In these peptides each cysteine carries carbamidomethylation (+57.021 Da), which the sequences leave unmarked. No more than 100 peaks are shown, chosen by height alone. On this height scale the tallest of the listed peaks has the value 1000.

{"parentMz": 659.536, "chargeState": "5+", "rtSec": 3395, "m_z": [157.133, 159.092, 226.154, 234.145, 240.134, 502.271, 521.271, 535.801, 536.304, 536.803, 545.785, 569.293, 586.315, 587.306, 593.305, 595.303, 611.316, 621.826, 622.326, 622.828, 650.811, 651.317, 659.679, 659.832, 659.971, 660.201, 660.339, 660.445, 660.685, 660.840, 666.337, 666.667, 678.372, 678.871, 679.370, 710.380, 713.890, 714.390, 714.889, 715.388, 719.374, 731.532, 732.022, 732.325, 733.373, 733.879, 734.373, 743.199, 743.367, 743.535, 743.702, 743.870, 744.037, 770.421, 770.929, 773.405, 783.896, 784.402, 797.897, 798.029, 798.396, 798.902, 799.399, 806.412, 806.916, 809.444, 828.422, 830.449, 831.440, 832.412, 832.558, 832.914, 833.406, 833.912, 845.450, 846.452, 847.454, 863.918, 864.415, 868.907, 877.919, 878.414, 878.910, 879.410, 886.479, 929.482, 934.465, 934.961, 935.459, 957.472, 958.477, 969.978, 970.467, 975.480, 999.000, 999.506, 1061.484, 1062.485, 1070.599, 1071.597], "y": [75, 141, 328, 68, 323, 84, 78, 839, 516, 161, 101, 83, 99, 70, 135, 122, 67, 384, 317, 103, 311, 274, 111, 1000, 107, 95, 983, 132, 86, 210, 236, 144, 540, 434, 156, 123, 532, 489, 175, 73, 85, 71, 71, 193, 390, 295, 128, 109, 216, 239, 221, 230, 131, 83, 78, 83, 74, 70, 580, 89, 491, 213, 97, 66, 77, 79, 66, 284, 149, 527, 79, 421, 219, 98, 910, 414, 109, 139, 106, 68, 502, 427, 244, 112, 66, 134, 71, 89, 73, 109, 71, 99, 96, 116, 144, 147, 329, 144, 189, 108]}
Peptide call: TSVHSVVVGHSVEFECLALGDPKPQVTWSK
Chance of being right: 0.99
Elemental formula: C147H229N39O45S; Calculated mass: 3292.6550 Da; Bonds covered: 15 of 29; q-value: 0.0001; Neutral mass: 3292.644 Da; Residues whose order the peaks leave open: T1-V6, G9-H10, V12-F14, G20-D21, P22-K23, P24-V26, T27-W28, S29-K30
Fragment assignments:
m/z 845.450: y7
m/z 535.801: y9 2+
m/z 797.897: b15 2+
m/z 678.372: y12 2+
m/z 713.890: y13 2+
m/z 536.304: y9 2+ isotope
m/z 877.919: b16 2+
m/z 798.396: b15 2+ isotope
m/z 714.390: y13 2+ isotope
m/z 678.871: y12 2+ isotope
m/z 878.414: b16 2+ isotope
m/z 846.452: y7 isotope
m/z 733.373: b14 2+
m/z 621.826: y11 2+
m/z 226.154: int. PK
m/z 622.326: y11 2+ isotope
m/z 733.879: b14 2+ isotope
m/z 878.910: b16 2+ 2nd isotope
m/z 798.902: b15 2+ 2nd isotope
m/z 1070.599: y9
m/z 714.889: y13 2+ 2nd isotope
m/z 536.803: y9 2+ 2nd isotope
m/z 679.370: y12 2+ 2nd isotope
m/z 159.092: immonium W
m/z 710.380: b7
m/z 879.410: b16 2+ 3rd isotope
m/z 847.454: y7 2nd isotope
m/z 1071.597: y9 isotope
m/z 622.828: y11 2+ 2nd isotope
m/z 545.785: b11 2+
m/z 586.315: b12-H2O 2+
m/z 969.978: b18 2+
m/z 799.399: b15 2+ 3rd isotope
m/z 934.961: b17 2+ isotope
m/z 502.271: b10 2+
m/z 770.421: y14 2+
m/z 809.444: b8
m/z 521.271: y4
m/z 770.929: y14 2+ isotope
m/z 715.388: y13 2+ 3rd isotope
m/z 935.459: b17 2+ 2nd isotope
m/z 934.465: b17 2+
m/z 868.907: b16-H2O 2+
m/z 234.145: y2
m/z 611.316: b6
m/z 828.422: y7-NH3

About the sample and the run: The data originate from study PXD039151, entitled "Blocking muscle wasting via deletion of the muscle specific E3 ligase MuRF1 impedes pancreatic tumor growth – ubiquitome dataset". Sample organism: Mus musculus. Conditions of this sample: material: tibialis anterior muscle (pooled); extract: diGly (K-ε-GG) ubiquitin remnant peptide enrichment. Proteins were subjected to digestion with trypsin. Spectra were acquired by HCD fragmentation; the instrument was Orbitrap Fusion Lumos.